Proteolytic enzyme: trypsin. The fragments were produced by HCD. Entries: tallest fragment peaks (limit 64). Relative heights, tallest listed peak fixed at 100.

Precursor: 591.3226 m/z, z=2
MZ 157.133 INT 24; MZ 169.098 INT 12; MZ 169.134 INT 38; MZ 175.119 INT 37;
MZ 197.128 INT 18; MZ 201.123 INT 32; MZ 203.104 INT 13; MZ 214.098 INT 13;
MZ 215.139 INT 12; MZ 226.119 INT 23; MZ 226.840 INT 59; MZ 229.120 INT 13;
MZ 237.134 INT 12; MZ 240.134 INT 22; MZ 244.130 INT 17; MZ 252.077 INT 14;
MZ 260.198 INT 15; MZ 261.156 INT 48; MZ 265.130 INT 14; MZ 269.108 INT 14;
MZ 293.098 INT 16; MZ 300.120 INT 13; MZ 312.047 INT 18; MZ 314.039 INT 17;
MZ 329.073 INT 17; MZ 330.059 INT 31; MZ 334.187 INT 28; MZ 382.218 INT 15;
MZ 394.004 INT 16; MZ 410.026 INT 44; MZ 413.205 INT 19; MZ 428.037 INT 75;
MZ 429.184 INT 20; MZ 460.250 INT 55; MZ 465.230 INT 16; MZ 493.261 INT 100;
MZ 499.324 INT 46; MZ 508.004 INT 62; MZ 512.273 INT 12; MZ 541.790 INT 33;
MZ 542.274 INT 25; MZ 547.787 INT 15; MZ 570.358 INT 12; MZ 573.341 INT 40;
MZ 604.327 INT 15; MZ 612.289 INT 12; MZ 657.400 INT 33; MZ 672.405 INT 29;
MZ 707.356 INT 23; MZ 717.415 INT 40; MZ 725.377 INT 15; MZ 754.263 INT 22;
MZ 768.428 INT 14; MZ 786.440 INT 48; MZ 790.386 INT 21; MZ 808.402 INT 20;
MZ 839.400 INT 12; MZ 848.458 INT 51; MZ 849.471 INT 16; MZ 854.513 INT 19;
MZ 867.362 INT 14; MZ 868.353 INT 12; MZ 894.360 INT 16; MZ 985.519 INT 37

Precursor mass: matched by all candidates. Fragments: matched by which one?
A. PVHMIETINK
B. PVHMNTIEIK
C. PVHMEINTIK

A, which is PVHMIETINK. Looking at matched b and y ions, we get 11 for A, 8 for B and 9 for C.

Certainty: 99%
Assignments: {"y8²⁺": 493.261, "y7": 848.458, "y2": 261.156, "y6": 717.415, "a2": 169.134, "y8": 985.519, "b3": 334.187, "b6": 707.356, "b7-H2O": 790.386, "b7": 808.402, "b2": 197.128, "y2-NH3": 244.130, "b4": 465.230, "y5": 604.327}